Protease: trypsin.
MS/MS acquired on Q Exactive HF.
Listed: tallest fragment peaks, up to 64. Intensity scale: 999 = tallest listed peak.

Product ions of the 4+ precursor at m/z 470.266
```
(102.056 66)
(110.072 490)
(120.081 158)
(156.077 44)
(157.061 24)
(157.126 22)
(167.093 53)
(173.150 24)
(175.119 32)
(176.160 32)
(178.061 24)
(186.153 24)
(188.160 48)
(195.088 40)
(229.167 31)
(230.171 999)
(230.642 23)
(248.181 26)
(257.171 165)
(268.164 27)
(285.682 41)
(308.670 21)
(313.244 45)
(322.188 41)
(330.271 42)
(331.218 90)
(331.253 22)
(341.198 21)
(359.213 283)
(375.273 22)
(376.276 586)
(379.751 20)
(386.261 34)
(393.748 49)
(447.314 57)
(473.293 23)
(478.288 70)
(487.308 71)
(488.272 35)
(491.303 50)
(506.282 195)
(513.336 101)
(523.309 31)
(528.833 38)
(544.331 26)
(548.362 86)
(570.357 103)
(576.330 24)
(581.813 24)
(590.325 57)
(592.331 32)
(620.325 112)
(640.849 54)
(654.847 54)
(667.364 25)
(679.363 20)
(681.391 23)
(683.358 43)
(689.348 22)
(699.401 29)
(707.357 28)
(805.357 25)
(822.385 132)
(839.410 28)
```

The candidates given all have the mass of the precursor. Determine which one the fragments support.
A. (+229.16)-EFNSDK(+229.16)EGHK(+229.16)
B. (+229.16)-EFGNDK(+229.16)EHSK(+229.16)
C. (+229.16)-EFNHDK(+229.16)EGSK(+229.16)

Candidate A.

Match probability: 0.99
Peak labels: {"102.056": "imm. E", "110.072": "imm. H", "120.081": "imm. F", "167.093": "GH-CO internal", "195.088": "GH internal", "230.171": "intact tag", "257.171": "y2++", "285.682": "y3++", "331.218": "a1", "341.198": "y4-H2O++", "359.213": "b1", "376.276": "y1", "473.293": "DK(+229.16) internal", "478.288": "a2", "487.308": "K(+229.16)E internal", "488.272": "b2-H2O", "506.282": "b2", "513.336": "y2", "528.833": "y5++", "544.331": "K(+229.16)EG internal", "570.357": "y3", "581.813": "b6-NH3++", "590.325": "b6++", "592.331": "a3", "620.325": "b3", "654.847": "b7++", "679.363": "a4", "681.391": "y4-H2O", "683.358": "b8++", "689.348": "b4-H2O", "699.401": "y4", "707.357": "b4", "805.357": "b5-NH3", "822.385": "b5"}